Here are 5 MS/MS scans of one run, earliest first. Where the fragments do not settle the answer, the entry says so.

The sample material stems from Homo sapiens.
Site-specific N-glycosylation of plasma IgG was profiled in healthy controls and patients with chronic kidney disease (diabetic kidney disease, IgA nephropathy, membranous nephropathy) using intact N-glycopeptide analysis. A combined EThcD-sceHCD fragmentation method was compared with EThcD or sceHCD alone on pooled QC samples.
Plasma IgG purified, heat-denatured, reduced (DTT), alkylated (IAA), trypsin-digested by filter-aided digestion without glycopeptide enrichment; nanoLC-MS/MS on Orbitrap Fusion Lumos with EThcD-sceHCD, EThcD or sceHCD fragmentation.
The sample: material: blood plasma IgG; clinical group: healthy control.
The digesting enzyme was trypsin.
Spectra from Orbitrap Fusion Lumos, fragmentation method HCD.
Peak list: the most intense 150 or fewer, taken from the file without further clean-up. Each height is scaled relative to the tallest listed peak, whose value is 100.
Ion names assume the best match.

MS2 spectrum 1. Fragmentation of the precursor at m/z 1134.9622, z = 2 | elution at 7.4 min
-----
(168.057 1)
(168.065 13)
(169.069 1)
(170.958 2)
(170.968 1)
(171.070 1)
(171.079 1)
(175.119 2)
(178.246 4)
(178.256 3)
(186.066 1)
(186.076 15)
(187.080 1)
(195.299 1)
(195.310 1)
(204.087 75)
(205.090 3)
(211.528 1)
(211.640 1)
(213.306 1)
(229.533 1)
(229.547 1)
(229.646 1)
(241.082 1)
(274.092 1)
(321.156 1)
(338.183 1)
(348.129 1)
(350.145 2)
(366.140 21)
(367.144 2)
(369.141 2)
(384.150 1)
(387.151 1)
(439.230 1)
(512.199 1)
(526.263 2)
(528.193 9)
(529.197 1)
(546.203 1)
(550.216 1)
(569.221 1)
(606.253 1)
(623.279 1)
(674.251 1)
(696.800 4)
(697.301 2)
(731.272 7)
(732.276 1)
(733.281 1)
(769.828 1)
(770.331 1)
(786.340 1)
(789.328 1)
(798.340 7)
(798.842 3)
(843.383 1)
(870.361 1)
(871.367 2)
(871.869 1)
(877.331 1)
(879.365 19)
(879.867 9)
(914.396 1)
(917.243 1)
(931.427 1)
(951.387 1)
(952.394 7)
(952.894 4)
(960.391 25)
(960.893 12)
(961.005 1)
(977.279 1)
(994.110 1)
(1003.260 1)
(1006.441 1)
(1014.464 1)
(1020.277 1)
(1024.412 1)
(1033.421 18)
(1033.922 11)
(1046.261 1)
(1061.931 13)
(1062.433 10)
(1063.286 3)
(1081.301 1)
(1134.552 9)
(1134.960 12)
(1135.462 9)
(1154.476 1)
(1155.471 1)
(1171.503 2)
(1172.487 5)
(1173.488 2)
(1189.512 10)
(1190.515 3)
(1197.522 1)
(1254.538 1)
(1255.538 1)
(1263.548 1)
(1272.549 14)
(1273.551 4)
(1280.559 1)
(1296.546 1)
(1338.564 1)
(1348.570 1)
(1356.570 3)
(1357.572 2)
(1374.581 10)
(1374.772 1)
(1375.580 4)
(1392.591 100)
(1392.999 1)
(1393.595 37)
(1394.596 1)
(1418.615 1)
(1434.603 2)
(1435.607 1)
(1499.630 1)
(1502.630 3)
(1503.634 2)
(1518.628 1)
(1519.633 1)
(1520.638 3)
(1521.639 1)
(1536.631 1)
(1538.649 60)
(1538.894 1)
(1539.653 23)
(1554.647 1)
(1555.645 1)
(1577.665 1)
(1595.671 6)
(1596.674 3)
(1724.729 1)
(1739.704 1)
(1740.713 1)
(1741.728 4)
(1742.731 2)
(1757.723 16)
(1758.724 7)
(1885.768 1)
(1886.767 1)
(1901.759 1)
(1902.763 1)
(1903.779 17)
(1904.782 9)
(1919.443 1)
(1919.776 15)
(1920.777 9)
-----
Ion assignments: y(1) +R at 175.119, y(4) +STY at 526.263, b(3) +EEQ at 387.151, b(3)-H2O at 369.141, oxonium HexNAc-2H2O at 168.065, oxonium HexNAc-H2O at 186.076, oxonium HexNAc at 204.087, oxonium HexHexNAc at 366.140, oxonium Hex2HexNAc at 528.193, Y3^2+ at 871.367, Y4^2+ at 952.394, Y5^2+ at 1033.421, Y3 at 1741.728, Y4 at 1903.779, prec^2+ at 1134.960, oxonium HexNAc-2H2O M+1 at 169.069, oxonium HexNAc-H2O M+1 at 187.080, oxonium HexNAc M+1 at 205.090, oxonium HexHexNAc M+1 at 367.144, oxonium Hex2HexNAc M+1 at 529.197, Y3^2+ M+1 at 871.869, Y4^2+ M+1 at 952.894, Y5^2+ M+1 at 1033.922, prec^2+ M+1 at 1135.462, Y3 M+1 at 1742.731, Y4 M+1 at 1904.782
Top hit: EEQFN[Glycan:HexNAc3Hex3]STYR (0.90)
Elemental formula: C92H141N17O49
Monoisotopic mass: 2267.9064 Da
Intensity explained: 31%
Backbone bonds with an ion: 3 of 8
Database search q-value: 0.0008
Measured neutral mass: 2267.910 Da

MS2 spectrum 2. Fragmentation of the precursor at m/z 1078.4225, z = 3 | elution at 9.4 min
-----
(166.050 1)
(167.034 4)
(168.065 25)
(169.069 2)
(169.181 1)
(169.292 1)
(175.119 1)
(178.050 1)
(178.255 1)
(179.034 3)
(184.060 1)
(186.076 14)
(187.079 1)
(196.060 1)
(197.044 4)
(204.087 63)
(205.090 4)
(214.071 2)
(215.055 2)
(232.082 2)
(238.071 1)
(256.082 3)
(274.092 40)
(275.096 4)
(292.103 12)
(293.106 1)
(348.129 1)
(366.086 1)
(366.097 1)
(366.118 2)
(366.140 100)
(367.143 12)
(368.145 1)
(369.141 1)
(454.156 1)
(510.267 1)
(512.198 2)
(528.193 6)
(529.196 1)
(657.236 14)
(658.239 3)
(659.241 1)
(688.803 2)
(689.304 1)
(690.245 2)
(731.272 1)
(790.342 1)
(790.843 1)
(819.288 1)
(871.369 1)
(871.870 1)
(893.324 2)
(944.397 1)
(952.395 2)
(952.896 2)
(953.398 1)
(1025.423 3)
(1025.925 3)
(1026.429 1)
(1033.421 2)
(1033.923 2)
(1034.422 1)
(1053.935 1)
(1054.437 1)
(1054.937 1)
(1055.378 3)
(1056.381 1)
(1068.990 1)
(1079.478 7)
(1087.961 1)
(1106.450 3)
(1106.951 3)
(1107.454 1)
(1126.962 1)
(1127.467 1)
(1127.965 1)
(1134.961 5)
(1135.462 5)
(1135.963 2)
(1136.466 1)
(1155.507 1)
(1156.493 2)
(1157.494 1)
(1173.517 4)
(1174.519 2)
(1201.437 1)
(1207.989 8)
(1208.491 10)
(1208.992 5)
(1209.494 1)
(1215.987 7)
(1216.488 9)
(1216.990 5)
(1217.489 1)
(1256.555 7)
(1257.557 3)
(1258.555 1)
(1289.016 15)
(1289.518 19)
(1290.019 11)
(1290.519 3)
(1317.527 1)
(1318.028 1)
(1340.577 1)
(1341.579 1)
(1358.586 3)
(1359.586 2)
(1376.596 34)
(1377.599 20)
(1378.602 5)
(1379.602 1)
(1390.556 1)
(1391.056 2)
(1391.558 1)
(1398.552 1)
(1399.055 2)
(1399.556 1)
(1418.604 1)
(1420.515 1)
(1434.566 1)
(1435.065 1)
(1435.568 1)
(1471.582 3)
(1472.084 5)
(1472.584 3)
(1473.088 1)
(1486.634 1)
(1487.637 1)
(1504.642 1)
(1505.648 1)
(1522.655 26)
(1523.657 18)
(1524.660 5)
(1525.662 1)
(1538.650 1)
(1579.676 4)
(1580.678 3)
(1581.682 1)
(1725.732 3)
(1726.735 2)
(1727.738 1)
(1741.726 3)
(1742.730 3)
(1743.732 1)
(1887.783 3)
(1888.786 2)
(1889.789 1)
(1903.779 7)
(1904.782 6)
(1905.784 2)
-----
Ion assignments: none
Top hit: not identified
Measured neutral mass: 3232.246 Da

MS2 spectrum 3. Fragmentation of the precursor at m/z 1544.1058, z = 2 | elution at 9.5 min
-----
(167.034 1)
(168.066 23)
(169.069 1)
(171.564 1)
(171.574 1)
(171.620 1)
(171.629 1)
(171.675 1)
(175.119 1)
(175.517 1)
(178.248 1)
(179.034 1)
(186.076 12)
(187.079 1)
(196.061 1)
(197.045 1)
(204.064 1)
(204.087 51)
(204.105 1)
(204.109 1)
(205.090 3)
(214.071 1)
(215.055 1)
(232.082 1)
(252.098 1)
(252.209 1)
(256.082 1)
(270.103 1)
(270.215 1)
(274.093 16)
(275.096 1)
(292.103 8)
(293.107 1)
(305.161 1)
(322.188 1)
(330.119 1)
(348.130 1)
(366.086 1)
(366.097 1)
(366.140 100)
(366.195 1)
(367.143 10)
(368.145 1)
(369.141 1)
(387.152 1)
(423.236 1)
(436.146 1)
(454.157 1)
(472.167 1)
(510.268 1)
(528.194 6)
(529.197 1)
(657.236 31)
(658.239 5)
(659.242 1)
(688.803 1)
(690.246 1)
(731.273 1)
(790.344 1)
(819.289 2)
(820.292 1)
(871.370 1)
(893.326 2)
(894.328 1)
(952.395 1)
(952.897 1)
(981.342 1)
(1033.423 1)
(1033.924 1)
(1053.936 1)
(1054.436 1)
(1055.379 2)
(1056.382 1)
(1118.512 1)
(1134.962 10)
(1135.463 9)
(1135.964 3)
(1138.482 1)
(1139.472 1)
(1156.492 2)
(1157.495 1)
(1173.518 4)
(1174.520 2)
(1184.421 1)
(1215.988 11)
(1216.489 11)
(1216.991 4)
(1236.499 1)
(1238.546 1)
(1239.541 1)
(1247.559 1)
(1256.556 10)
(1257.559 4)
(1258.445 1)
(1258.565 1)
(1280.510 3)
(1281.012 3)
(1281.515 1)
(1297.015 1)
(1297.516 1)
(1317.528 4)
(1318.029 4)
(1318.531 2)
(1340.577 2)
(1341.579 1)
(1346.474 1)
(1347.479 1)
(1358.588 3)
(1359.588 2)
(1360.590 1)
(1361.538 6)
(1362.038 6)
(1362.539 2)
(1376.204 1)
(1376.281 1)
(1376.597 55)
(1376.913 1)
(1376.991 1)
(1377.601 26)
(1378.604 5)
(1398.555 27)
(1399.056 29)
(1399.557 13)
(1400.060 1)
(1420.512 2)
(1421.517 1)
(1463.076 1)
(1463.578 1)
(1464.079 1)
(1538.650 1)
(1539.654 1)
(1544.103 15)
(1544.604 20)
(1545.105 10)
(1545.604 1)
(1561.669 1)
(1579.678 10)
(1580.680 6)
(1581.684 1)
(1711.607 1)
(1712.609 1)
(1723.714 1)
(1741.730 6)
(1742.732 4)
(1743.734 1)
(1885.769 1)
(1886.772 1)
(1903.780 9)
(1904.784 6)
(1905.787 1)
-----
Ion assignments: none
Top hit: no peptide assigned
Measured neutral mass: 3086.197 Da

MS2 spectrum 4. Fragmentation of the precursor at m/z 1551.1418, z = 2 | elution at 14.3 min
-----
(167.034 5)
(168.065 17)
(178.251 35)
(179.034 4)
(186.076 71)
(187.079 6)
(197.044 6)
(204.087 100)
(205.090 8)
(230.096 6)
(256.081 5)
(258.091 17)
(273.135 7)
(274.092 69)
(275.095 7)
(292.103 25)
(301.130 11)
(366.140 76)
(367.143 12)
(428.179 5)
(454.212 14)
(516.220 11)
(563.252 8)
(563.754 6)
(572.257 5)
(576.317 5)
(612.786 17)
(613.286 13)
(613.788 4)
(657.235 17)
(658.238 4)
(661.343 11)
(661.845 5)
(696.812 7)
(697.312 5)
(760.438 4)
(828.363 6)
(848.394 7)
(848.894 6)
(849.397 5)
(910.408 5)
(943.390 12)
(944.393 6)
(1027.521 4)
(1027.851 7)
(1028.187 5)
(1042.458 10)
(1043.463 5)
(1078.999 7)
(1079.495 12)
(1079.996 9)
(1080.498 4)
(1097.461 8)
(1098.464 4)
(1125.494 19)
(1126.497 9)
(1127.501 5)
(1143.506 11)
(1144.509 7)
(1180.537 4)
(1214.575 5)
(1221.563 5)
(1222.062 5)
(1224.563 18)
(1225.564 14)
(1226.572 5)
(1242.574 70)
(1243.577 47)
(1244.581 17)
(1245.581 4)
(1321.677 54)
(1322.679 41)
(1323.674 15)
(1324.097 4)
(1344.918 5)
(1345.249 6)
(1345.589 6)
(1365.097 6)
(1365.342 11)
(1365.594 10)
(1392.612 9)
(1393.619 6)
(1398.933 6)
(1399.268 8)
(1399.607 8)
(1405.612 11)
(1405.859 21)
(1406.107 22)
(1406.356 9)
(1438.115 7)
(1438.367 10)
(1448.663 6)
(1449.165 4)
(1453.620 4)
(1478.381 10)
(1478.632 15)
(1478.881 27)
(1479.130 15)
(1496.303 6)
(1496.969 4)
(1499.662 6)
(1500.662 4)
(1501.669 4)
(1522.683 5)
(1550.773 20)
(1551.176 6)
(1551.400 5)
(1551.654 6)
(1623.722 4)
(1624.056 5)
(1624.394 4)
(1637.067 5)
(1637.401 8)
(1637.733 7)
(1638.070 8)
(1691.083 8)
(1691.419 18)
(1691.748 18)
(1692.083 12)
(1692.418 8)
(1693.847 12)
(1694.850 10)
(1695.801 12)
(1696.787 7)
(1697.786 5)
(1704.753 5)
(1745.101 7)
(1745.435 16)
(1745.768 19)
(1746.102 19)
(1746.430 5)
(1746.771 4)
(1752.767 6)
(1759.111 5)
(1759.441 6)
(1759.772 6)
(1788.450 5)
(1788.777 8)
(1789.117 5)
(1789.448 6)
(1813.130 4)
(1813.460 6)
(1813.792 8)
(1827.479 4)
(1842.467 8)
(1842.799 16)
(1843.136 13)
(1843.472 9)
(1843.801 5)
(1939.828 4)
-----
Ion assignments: none
Top hit: none found
Measured neutral mass: 3100.269 Da

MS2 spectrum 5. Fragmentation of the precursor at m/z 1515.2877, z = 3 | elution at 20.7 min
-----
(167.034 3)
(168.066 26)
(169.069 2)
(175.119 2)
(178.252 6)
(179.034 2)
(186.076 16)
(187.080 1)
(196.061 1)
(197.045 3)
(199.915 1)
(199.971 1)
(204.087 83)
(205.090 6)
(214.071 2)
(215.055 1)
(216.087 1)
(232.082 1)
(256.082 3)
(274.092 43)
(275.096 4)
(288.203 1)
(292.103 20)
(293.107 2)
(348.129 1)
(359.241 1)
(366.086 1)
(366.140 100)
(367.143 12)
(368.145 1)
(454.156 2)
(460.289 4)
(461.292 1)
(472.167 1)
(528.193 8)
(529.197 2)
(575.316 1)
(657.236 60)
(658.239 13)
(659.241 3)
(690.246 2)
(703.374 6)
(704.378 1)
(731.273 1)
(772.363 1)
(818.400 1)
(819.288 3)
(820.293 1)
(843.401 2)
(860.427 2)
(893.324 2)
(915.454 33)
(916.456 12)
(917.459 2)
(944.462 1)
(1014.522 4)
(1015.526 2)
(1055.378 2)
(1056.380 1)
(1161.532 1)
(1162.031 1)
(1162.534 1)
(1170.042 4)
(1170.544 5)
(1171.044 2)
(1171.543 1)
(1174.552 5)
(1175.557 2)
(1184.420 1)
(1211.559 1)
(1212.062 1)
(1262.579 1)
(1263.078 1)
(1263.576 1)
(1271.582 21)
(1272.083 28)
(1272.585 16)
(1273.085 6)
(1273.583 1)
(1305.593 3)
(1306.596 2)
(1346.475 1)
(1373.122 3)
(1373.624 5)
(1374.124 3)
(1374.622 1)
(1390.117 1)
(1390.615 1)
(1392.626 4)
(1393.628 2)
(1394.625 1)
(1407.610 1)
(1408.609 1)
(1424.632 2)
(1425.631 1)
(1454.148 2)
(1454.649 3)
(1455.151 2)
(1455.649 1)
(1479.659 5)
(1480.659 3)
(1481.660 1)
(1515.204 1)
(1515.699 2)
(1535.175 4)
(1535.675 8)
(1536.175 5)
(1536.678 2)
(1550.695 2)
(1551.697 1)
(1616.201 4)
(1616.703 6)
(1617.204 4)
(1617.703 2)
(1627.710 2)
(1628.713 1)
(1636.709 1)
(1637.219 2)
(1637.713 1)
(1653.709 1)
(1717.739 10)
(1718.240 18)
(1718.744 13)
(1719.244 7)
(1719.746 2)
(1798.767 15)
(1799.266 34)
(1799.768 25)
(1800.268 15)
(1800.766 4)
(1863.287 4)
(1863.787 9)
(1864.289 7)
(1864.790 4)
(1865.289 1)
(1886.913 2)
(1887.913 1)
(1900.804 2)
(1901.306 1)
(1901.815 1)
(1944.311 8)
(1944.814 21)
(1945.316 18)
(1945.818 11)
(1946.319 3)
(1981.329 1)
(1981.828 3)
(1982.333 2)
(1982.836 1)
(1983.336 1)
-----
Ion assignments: y(1) +R at 175.119, y(3) +AI at 359.241, y(4) +T at 460.289, y(5) +D at 575.316, y(6) +Q at 703.374, y(8) +PD at 915.454, y(9) +V at 1014.522, y(10) +C[Carbamidomethyl] at 1174.552, y(11) +M at 1305.593, y(12) +S at 1392.626, y(13) +S at 1479.659, y(14) +A at 1550.695, b(8) at 860.427, b(13) at 1424.632, b(8)-NH3 at 843.401, b(13)-NH3 at 1407.610, oxonium HexNAc-2H2O at 168.066, oxonium HexNAc-H2O at 186.076, oxonium HexNAc at 204.087, oxonium NeuAc-H2O at 274.092, oxonium NeuAc at 292.103, oxonium HexHexNAc at 366.140, oxonium Hex2HexNAc at 528.193, oxonium HexHexNAcNeuAc at 657.236, Y0^2+ at 1170.042, Y1^2+ at 1271.582, Y2^2+ at 1373.122, Y3^2+ at 1454.148, Y4^2+ at 1535.175, Y5^2+ at 1616.201, oxonium HexNAc-2H2O M+1 at 169.069, oxonium HexNAc-H2O M+1 at 187.080, oxonium HexNAc M+1 at 205.090, oxonium NeuAc-H2O M+1 at 275.096, oxonium NeuAc M+1 at 293.107, oxonium HexHexNAc M+1 at 367.143, oxonium HexHexNAc M+2 at 368.145, y(4) M+1 at 461.292, oxonium Hex2HexNAc M+1 at 529.197, oxonium HexHexNAcNeuAc M+1 at 658.239, oxonium HexHexNAcNeuAc M+2 at 659.241, y(6) M+1 at 704.378, y(8) M+1 at 916.456, y(8) M+2 at 917.459, y(9) M+1 at 1015.526, Y0^2+ M+1 at 1170.544, Y0^2+ M+2 at 1171.044, Y0^2+ M+3 at 1171.543, y(10) M+1 at 1175.557, Y1^2+ M+1 at 1272.083, Y1^2+ M+2 at 1272.585, Y1^2+ M+3 at 1273.085, y(11) M+1 at 1306.596, Y2^2+ M+1 at 1373.624, Y2^2+ M+2 at 1374.124, Y2^2+ M+3 at 1374.622, y(12) M+1 at 1393.628, y(12) M+2 at 1394.625, b(13)-NH3 M+1 at 1408.609, b(13) M+1 at 1425.631, Y3^2+ M+1 at 1454.649, Y3^2+ M+2 at 1455.151, Y3^2+ M+3 at 1455.649, y(13) M+1 at 1480.659, y(13) M+2 at 1481.660, Y4^2+ M+1 at 1535.675, Y4^2+ M+2 at 1536.175, Y4^2+ M+3 at 1536.678, y(14) M+1 at 1551.697, Y5^2+ M+1 at 1616.703, Y5^2+ M+2 at 1617.204, Y5^2+ M+3 at 1617.703
Top hit: GLTFQQN[Glycan:HexNAc4Hex5NeuAc2]ASSMC[Carbamidomethyl]VPDQDTAIR (0.90)
Elemental formula: C180H291N35O96S2
Monoisotopic mass: 4542.8406 Da
Intensity explained: 67%
Backbone bonds with an ion: 12 of 20
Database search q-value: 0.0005
Measured neutral mass: 4542.841 Da